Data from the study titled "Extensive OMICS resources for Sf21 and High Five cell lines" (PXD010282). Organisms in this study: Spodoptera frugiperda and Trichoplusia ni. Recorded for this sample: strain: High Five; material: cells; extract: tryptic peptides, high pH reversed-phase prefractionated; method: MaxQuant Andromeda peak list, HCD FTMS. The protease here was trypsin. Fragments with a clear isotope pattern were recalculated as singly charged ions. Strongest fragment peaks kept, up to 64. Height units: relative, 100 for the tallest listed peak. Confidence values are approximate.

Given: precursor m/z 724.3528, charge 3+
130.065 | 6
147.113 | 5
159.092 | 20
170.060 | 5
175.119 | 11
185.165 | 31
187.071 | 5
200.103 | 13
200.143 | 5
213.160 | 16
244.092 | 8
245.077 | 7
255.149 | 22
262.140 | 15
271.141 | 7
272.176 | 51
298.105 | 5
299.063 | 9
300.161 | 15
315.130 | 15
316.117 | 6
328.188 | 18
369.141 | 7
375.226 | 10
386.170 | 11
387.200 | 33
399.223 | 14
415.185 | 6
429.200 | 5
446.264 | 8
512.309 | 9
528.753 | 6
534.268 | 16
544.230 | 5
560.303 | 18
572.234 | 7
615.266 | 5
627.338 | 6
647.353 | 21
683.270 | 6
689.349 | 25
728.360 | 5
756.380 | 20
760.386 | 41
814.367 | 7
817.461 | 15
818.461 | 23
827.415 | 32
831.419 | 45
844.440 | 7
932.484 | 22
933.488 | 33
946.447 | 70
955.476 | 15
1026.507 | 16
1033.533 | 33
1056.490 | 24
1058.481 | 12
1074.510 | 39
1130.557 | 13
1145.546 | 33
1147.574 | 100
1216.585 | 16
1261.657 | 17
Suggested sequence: VLDALDEAQAAQDAAENAIDK
Conf.: confident
Modified residues: none; Formula: C90H147N25O37; Monoisotopic mass: 2170.0390 Da; Precursor error: -1.1 ppm; Matched intensity: 54%; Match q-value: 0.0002; Protein: Laminin subunit beta-2 (LOC113508286, A0A7E5X3R8); Protein's organism: Trichoplusia ni
Ion assignments: 147.113: y1 | 262.140: y2 | 375.226: y3 | 446.264: y4 | 560.303: y5 | 689.349: y6 | 760.386: y7 | 831.419: y8 | 946.447: y9 | 1074.510: y10 | 1145.546: y11 | 1216.585: y12 | 213.160: b2 | 328.188: b3 | 399.223: b4 | 512.309: b5 | 627.338: b6 | 756.380: b7 | 827.415: b8 | 955.476: b9 | 1026.507: b10 | 1056.490: y10-H2O | 528.753: y10-H2O²⁺ | 185.165: a2 | 187.071: internal DA | 200.103: internal AQ | 244.092: internal QD | 245.077: internal DE | 271.141: internal AQA | 298.105: internal DEA-H2O | 315.130: internal AQD | 316.117: internal DEA | 386.170: internal AAQD | 415.185: internal DALD | 429.200: internal ALDE